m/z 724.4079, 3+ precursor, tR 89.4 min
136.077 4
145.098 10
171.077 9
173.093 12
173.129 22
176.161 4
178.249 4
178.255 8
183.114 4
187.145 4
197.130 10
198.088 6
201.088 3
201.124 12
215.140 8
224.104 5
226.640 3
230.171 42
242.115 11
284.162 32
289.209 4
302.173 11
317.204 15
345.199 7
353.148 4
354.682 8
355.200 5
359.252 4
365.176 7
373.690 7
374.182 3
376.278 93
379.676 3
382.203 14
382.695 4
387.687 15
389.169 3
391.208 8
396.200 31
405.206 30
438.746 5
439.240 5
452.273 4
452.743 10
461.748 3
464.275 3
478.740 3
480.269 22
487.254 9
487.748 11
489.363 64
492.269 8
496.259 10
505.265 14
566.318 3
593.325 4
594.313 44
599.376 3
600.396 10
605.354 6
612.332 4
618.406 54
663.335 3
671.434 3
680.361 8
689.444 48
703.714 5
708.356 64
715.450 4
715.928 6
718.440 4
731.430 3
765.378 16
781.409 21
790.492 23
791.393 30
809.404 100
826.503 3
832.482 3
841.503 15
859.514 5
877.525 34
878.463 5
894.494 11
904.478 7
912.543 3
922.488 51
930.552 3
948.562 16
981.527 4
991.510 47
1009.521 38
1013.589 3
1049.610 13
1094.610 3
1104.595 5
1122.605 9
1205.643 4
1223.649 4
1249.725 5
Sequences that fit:
* (+229.16)-SYNNTISLTASTAEIK(+229.16), 0.99
Elemental formula: C89[13C]8H161N21[15N]2O32 | Error: +6.1 ppm | Source protein: Tryptophan--tRNA ligase (Dhaf_3426, B8FPL2) | Protein positions: 200-215 | Species: Desulfitobacterium hafniense | Precursor neutral mass: 2170.202 Da | Residues the ladder does not order: none
Peaks accounted for:
* 136.077 = Imm-Y
* 145.098 = internal TA-CO
* 173.093 = internal TA
* 173.129 = internal IS-CO
* 183.114 = internal IS-H2O
* 187.145 = internal TI-CO
* 197.130 = internal TI-H2O
* 201.088 = internal AE
* 201.124 = internal IS
* 215.140 = internal TI
* 230.171 = cleaved tag
* 284.162 = internal TIS-H2O
* 289.209 = a1
* 302.173 = internal TIS
* 317.204 = b1
* 359.252 = y1-NH3
* 376.278 = y1
* 389.169 = internal STAE
* 452.273 = a2
* 480.269 = b2
* 489.363 = y2
* 566.318 = a3
* 594.313 = b3
* 600.396 = y3-H2O
* 618.406 = y3
* 671.434 = y4-H2O
* 680.361 = a4
* 689.444 = y4
* 708.356 = b4
* 781.409 = a5
* 790.492 = y5
* 791.393 = b5-H2O
* 809.404 = b5
* 859.514 = y6-H2O
* 877.525 = y6
* 894.494 = a6
* 904.478 = b6-H2O
* 922.488 = b6
* 930.552 = y7-H2O
* 948.562 = y7
* 981.527 = a7
* 991.510 = b7-H2O
* 1009.521 = b7
* 1049.610 = y8
* 1094.610 = a8
* 1104.595 = b8-H2O
* 1122.605 = b8
* 1205.643 = b9-H2O
* 1223.649 = b9
* 1249.725 = y10

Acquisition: The sample is from Desulfitobacterium hafniense DCB-2. The peptides come from proteins digested with trypsin. Instrument and fragmentation method: Orbitrap Fusion Lumos, HCD.